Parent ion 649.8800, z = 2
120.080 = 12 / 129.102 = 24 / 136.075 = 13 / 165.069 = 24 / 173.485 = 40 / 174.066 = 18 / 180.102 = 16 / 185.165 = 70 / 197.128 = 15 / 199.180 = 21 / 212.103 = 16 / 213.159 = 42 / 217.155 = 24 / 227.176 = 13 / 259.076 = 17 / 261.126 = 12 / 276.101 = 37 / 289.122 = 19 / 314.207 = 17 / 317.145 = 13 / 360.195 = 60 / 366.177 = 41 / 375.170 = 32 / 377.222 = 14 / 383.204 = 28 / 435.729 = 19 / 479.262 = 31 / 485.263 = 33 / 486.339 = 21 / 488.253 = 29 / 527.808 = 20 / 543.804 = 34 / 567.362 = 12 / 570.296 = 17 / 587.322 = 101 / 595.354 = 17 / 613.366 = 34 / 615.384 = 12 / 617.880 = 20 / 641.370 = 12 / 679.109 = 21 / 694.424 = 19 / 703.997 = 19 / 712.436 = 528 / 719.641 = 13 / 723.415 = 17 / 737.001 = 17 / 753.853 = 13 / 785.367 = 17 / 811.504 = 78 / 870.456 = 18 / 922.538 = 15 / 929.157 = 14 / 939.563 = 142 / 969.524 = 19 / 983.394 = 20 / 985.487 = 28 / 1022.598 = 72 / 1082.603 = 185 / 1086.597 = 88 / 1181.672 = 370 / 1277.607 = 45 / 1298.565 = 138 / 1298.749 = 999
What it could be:
1. VIM[Oxidation]QVPERIVV: 99%
Theoretical neutral mass: 1297.7428 Da; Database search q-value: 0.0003; Source protein: Mitochondrial fission factor (MFF, Q9GZY8); Position in protein: 75-85; Residues whose order the peaks leave open: V1-I2
Interpreted peaks:
120.080 = 12 unknown / 129.102 = 24 unknown / 136.075 = 13 unknown / 165.069 = 24 unknown / 173.485 = 40 unknown / 174.066 = 18 unknown / 180.102 = 16 unknown / 185.165 = 70 a(2) / 197.128 = 15 internal-VP / 199.180 = 21 unknown / 212.103 = 16 unknown / 213.159 = 42 b(2) / 217.155 = 24 y(2) / 227.176 = 13 unknown / 259.076 = 17 unknown / 261.126 = 12 internal-IM[Oxidation] / 276.101 = 37 internal-M[Oxidation]Q / 289.122 = 19 unknown / 314.207 = 17 unknown / 317.145 = 13 unknown / 360.195 = 60 b(3) / 366.177 = 41 unknown / 375.170 = 32 internal-M[Oxidation]QV / 377.222 = 14 unknown / 383.204 = 28 internal-PER / 435.729 = 19 unknown / 479.262 = 31 unknown / 485.263 = 33 b(8)++ / 486.339 = 21 y(4) / 488.253 = 29 b(4) / 527.808 = 20 unknown / 543.804 = 34 y(9)++ / 567.362 = 12 unknown / 570.296 = 17 b(5)-NH3 / 587.322 = 101 b(5) / 595.354 = 17 internal-PERIV / 613.366 = 34 unknown / 615.384 = 12 y(5) / 617.880 = 20 precursor-CH4SO++ / 641.370 = 12 precursor-NH3++ / 679.109 = 21 unknown / 694.424 = 19 y(6)-H2O / 703.997 = 19 unknown / 712.436 = 528 y(6) / 719.641 = 13 unknown / 723.415 = 17 unknown / 737.001 = 17 unknown / 753.853 = 13 unknown / 785.367 = 17 unknown / 811.504 = 78 y(7) / 870.456 = 18 unknown / 922.538 = 15 y(8)-NH3 / 929.157 = 14 unknown / 939.563 = 142 y(8) / 969.524 = 19 b(8) / 983.394 = 20 unknown / 985.487 = 28 unknown / 1022.598 = 72 y(9)-CH4SO / 1082.603 = 185 b(9) / 1086.597 = 88 y(9) / 1181.672 = 370 b(10) / 1277.607 = 45 unknown / 1298.565 = 138 unknown / 1298.749 = 999 precursor

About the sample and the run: Sample: Homo sapiens. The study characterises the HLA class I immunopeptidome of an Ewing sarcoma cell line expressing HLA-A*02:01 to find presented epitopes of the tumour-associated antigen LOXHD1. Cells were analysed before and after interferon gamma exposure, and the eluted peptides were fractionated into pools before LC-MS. Experimental condition: run type: fraction series; strain: SK-N-MC expressing HLA-A*02:01; material: cells; health: Ewing sarcoma; treatment: untreated; extract: HLA class I peptides (bb7.2 immunoprecipitation); fraction: 6. No protease step here; the peptides were measured undigested. Instrument for these spectra: Orbitrap Fusion.